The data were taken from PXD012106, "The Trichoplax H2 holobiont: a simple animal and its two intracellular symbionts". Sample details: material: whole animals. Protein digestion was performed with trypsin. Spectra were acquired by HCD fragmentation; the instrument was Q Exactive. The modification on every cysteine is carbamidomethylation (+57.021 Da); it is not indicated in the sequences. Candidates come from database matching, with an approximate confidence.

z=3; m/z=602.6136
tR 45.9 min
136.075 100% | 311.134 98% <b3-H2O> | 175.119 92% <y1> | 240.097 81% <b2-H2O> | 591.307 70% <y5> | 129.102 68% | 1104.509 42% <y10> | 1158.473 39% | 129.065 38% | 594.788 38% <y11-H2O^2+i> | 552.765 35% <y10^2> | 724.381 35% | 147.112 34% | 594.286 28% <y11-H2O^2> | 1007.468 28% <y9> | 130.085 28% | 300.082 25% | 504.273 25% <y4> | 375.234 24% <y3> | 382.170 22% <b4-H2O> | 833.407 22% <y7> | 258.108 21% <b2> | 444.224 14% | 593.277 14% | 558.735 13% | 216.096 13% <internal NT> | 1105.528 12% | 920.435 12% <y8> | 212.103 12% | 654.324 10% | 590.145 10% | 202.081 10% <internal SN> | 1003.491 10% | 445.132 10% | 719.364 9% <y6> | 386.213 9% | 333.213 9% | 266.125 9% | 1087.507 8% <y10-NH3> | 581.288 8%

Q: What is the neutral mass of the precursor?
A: The neutral mass is 1804.819 Da, from (m/z − 1.00728) × 3.

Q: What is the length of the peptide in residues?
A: Peptide length = 17 residues.

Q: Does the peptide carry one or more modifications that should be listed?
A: Negative.

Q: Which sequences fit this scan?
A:
1) EQAASNTPSSNQSETVR: almost certain, 99%

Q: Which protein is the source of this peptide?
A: Peroxisomal membrane protein PEX14 (TRIADDRAFT_57725, B3S087, Trichoplax adhaerens), residues 30 to 46.

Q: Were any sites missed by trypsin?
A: No, none.

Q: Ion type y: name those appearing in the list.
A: y1, y3, y4, y5, y6, y7, y8, y9 and y10.